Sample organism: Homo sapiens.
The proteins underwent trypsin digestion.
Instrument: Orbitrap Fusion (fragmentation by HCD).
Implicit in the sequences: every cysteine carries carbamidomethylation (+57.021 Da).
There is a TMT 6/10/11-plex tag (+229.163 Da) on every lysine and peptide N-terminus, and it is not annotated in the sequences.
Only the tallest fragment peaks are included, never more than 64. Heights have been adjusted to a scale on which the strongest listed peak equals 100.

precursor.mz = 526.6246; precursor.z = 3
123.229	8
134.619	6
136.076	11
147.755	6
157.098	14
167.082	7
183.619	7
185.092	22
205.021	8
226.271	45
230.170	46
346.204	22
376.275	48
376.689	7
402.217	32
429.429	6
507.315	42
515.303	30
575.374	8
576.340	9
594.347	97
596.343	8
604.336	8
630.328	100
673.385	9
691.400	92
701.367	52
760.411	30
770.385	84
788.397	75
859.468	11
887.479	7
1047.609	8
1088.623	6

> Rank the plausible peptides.
GDLDASVPSMK
Confidence in the match: 99%

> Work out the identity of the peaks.
157.098 int(PS-CO)
167.082 int(PS-H2O)
185.092 int(PS)
230.170 intact tag
346.204 y4²⁺
376.275 y1
402.217 b2
507.315 y2
515.303 b3
576.340 y3-H2O
594.347 y3
630.328 b4
673.385 y4-H2O
691.400 y4
701.367 b5
770.385 b6-H2O
788.397 b6